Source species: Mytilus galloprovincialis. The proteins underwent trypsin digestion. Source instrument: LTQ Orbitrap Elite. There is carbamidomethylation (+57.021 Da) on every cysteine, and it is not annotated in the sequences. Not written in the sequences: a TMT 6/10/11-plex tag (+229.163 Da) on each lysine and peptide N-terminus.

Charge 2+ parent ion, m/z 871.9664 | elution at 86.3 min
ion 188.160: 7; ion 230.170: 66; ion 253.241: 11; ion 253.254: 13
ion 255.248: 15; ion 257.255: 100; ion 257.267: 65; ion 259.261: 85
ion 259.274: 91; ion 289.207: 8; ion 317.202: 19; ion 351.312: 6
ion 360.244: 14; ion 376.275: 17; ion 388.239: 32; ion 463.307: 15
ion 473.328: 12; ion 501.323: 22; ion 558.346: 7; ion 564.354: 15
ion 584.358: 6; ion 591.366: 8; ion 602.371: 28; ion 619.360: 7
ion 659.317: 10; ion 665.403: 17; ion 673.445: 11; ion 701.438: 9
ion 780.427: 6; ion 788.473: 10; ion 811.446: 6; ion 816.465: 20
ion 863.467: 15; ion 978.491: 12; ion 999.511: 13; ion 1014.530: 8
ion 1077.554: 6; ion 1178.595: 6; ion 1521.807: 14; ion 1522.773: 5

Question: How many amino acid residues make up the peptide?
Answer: It contains 12 residues.

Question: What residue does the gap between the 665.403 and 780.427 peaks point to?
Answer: The separation is 115.024, consistent with aspartate (D) at residue mass 115.027.

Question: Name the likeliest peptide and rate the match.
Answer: SALTVDM[Oxidation]DTTSK (99%)

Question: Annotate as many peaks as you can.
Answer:
- 376.275: y1
- 463.307: y2
- 564.354: y3
- 665.403: y4
- 780.427: y5
- 317.202: b1
- 388.239: b2
- 501.323: b3
- 602.371: b4
- 701.438: b5
- 816.465: b6
- 863.467: y6-CH4SO
- 978.491: y7-CH4SO
- 1077.554: y8-CH4SO
- 584.358: b4-H2O
- 1014.530: b8-CH4SO
- 289.207: a1
- 360.244: a2
- 473.328: a3
- 673.445: a5
- 788.473: a6
- 230.170: tag ion

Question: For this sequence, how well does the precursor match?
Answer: Theoretical m/z = 871.9660, thus error = +0.5 ppm.